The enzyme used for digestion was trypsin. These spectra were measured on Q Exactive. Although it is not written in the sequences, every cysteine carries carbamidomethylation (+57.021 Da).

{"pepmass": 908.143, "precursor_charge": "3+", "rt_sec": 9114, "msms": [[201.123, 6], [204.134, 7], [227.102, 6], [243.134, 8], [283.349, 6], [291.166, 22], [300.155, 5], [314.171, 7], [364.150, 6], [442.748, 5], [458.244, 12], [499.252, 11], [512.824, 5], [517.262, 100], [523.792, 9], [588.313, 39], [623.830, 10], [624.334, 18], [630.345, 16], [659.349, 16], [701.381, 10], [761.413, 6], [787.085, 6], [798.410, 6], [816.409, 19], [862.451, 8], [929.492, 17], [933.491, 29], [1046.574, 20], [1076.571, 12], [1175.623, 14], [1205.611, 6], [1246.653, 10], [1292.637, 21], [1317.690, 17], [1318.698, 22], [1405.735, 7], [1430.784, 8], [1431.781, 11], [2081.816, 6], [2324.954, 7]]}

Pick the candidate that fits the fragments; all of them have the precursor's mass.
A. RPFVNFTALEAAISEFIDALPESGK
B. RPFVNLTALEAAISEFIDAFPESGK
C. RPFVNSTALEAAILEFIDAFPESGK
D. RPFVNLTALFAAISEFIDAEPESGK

Answer: A, RPFVNFTALEAAISEFIDALPESGK. Tally of matched b and y ions: 23 for A, 3 for B, 4 for C and 3 for D.

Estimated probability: 0.99
Ions assigned: 201.123 -> int IS, 204.134 -> y2, 227.102 -> int PE, 243.134 -> int LE, 291.166 -> y3, 300.155 -> int IDA, 314.171 -> int ALE, 364.150 -> int SEF, 458.244 -> b8-H2O^2+, 499.252 -> y5-H2O, 517.262 -> y5, 523.792 -> b9^2+, 588.313 -> b10^2+, 623.830 -> b11^2+, 630.345 -> y6, 659.349 -> b12^2+, 701.381 -> y7, 761.413 -> b6, 816.409 -> y8, 862.451 -> b7, 929.492 -> y9, 933.491 -> b8, 1046.574 -> b9, 1076.571 -> y10, 1175.623 -> b10, 1205.611 -> y11, 1246.653 -> b11, 1292.637 -> y12, 1317.690 -> b12, 1318.698 -> b12 iso1, 1405.735 -> y13, 1430.784 -> b13, 1431.781 -> b13 iso1